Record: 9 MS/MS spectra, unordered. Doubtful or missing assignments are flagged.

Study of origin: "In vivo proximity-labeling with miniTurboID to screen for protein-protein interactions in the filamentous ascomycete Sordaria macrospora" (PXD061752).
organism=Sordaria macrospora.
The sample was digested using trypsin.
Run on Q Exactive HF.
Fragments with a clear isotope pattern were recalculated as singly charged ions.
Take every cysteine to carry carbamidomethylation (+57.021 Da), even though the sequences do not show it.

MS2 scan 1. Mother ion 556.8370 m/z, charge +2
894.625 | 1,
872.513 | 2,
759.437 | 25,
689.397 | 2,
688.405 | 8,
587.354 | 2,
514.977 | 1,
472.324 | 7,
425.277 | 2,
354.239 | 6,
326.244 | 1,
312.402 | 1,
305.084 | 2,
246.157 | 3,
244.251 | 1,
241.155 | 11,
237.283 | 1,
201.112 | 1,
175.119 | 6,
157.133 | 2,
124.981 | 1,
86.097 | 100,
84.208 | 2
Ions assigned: Imm-L/I = 86.10; y1 = 175.12; b2 = 241.16; y2 = 246.16; a3 = 326.24; b3 = 354.24; b4 = 425.28; y4 = 472.32; y5 = 587.35; y6 = 688.41; y7 = 759.44; y8 = 872.51
Candidate sequences:
* (+27.99)-VLIATDLLAR (confidence 90%)

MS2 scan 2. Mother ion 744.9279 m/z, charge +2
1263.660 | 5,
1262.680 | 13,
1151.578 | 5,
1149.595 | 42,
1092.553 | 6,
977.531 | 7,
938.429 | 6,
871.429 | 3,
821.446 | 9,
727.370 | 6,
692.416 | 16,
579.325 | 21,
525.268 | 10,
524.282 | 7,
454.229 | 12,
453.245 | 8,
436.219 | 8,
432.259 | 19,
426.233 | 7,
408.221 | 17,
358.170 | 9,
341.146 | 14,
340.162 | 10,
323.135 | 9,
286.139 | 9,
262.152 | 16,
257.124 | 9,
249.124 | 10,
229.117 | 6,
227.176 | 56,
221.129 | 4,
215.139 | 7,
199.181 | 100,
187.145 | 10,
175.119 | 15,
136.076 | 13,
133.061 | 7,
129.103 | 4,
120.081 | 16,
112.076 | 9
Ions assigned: Imm-F = 120.08; y1 = 175.12; a2 = 199.18; b2 = 227.18; y2 = 262.15; int. K(+27.99)E = 286.14; y4 = 432.26; y5 = 579.33; y6 = 692.42; y7 = 821.45; y8 = 977.53; y10 = 1149.60; y11 = 1262.68
Candidate sequences:
* LIIGDK(+27.99)EIFGISR (confidence 90%)

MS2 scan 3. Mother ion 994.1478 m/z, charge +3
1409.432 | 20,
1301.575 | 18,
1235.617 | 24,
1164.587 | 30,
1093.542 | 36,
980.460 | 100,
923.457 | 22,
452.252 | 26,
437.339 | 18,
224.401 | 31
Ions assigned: y4 = 452.25; y8 = 923.46; y9 = 980.46; y10 = 1093.54; y11 = 1164.59; y12 = 1235.62; b15 = 1301.58
Candidate sequences:
* MPTTAAGGNPFGGAAAGQSVAALGQVDESAFK isolated at M+2 (confidence 50%)
* MPTTAAGGN(+0.98)PFGGAAAGQSVAALGQVDESAFK isolated at M+1 (confidence 5%)
Either deamidation, or the instrument picked a heavier isotope.

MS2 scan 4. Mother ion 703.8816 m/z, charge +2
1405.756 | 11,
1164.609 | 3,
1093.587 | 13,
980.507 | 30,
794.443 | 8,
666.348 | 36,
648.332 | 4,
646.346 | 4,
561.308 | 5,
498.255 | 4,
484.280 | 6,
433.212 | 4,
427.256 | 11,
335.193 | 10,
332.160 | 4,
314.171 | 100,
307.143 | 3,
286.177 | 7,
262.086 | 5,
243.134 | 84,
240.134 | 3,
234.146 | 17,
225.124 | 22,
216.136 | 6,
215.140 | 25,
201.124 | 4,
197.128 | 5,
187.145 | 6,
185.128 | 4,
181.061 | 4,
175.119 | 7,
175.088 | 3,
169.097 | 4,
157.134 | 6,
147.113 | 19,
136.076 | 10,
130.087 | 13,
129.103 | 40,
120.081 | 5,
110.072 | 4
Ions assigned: y1-H2O = 129.10; y1-NH3 = 130.09; Imm-Y = 136.08; y1 = 147.11; int. LA-CO = 157.13; int. PA = 169.10; int. LA = 185.13; a2 = 215.14; y2-H2O = 216.14; b2-H2O = 225.12; y2 = 234.15; b2 = 243.13; a3 = 286.18; b3 = 314.17; int. PAY = 332.16; y3 = 335.19; b4 = 427.26; int. PAYT = 433.21; b5 = 484.28; y4 = 498.26; y6-H2O = 648.33; y6 = 666.35; y7 = 794.44; y9 = 980.51; y10 = 1093.59
Candidate sequences:
* (+27.99)-TLALGEKPAYTSK (confidence 90%)

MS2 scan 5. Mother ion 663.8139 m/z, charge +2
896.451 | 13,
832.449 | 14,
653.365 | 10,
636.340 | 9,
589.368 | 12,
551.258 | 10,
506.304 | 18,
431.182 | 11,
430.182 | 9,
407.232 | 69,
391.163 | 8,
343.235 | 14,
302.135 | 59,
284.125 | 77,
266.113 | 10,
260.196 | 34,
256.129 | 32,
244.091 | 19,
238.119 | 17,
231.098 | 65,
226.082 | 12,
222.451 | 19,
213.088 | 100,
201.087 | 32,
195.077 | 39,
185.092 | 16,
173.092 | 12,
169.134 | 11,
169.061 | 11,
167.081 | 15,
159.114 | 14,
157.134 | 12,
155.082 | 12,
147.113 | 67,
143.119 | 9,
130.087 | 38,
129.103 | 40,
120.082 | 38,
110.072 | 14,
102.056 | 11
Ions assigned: a1 = 102.06; Imm-F = 120.08; y1-H2O = 129.10; y1-NH3 = 130.09; y1 = 147.11; int. TA-H2O = 155.08; int. TA = 173.09; int. AE = 201.09; b2-H2O = 213.09; int. EN-H2O = 226.08; b2 = 231.10; int. EN = 244.09; y2 = 260.20; b3-H2O = 284.13; b3 = 302.14; y3-CH4SO = 343.24; int. NEF = 391.16; y3 = 407.23; b4 = 431.18; y4 = 506.30; y5-CH4SO = 589.37; y5-NH3 = 636.34; y5 = 653.37; y7 = 896.45
Candidate sequences:
* (+27.99)-TTAENEFVM(+15.99)LK (confidence 90%)

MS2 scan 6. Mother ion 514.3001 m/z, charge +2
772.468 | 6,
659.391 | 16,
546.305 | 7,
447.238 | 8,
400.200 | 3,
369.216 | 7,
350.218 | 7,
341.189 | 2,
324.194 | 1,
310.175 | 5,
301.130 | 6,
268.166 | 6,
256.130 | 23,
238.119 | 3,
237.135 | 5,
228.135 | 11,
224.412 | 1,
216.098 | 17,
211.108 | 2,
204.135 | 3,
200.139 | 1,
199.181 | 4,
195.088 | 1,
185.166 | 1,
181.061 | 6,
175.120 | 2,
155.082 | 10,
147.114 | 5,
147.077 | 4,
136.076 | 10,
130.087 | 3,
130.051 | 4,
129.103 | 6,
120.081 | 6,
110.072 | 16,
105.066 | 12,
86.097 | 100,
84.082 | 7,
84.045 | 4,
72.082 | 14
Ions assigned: Imm-V = 72.08; Imm-K-NH3 = 84.08; Imm-L/I = 86.10; Imm-H = 110.07; y1-H2O = 129.10; y1-NH3 = 130.09; Imm-Y = 136.08; y1 = 147.11; a2 = 228.14; int. VH = 237.14; b2-H2O = 238.12; b2 = 256.13; int. HY = 301.13; y2 = 310.18; int. LVH = 350.22; b3 = 369.22; int. VHY = 400.20; y3 = 447.24; y4 = 546.31; y5 = 659.39; y6 = 772.47
Candidate sequences:
* (+27.99)-NLLLVHYK (confidence 85%)

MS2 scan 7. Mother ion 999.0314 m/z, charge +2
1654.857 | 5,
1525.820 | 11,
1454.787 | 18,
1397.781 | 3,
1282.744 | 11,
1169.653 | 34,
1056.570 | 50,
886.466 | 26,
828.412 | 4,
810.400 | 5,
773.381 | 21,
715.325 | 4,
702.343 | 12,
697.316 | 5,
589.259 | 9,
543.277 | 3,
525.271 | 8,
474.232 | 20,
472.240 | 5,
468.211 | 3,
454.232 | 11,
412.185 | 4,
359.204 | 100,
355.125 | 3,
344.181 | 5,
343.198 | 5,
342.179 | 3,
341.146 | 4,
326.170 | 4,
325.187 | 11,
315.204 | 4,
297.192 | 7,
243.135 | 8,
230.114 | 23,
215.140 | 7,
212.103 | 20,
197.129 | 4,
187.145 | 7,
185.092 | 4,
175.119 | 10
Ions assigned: y1 = 175.12; int. PS = 185.09; int. TL-CO = 187.15; int. TL-H2O = 197.13; b3-H2O = 212.10; int. TL = 215.14; b3 = 230.11; int. LE = 243.14; a4 = 315.20; b4-H2O = 325.19; int. TLE-H2O = 326.17; y3-NH3 = 342.18; b4 = 343.20; int. TLE = 344.18; y3 = 359.20; b5-H2O = 454.23; b5 = 472.24; y4 = 474.23; b6-H2O = 525.27; b6 = 543.28; y5 = 589.26; b8-H2O = 697.32; y6 = 702.34; b8 = 715.33; y7 = 773.38; b9-H2O = 810.40; b9 = 828.41; y8 = 886.47; y10 = 1056.57; y11 = 1169.65; y12 = 1282.74; y14 = 1454.79; y15 = 1525.82; y16 = 1654.86
Candidate sequences:
* GATLEAGDILGILALDDPSR (confidence 99%)

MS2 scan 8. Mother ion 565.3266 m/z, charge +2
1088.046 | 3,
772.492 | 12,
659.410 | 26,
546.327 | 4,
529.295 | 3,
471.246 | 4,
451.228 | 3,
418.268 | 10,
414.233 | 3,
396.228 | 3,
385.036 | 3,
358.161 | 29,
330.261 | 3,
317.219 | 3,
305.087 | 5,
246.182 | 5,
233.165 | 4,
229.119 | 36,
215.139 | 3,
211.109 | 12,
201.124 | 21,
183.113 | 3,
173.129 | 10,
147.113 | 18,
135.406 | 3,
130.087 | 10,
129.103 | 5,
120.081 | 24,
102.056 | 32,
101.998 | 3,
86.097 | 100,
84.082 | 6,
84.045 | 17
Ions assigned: Imm-E-H2O = 84.05; Imm-K-NH3 = 84.08; Imm-L/I = 86.10; Imm-E = 102.06; y1-H2O = 129.10; y1-NH3 = 130.09; y1 = 147.11; a2 = 201.12; b2-H2O = 211.11; b2 = 229.12; y2 = 246.18; y3 = 317.22; b3 = 358.16; int. LQTA = 414.23; y4 = 418.27; b4 = 471.25; y5-NH3 = 529.30; y5 = 546.33; y6 = 659.41; y7 = 772.49
Candidate sequences:
* (+27.99)-SLEILQTAVK (confidence 80%)
* S(+27.99)LEILQTAVK (confidence 5%)
Too few site-determining ions to place the modification firmly.

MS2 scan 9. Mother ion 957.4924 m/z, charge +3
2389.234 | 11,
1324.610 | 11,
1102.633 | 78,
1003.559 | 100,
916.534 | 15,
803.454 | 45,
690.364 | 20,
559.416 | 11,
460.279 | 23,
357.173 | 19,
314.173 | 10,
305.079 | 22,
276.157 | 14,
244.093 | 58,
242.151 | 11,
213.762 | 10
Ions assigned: int. QL = 242.15; int. QD = 244.09; y2 = 276.16; int. EAL = 314.17; y4 = 460.28; y6 = 690.36; y7 = 803.45; y8 = 916.53; y9 = 1003.56; y10 = 1102.63
Candidate sequences:
* AAGEELKNQDENIDQLVSILTEALEK (confidence 90%)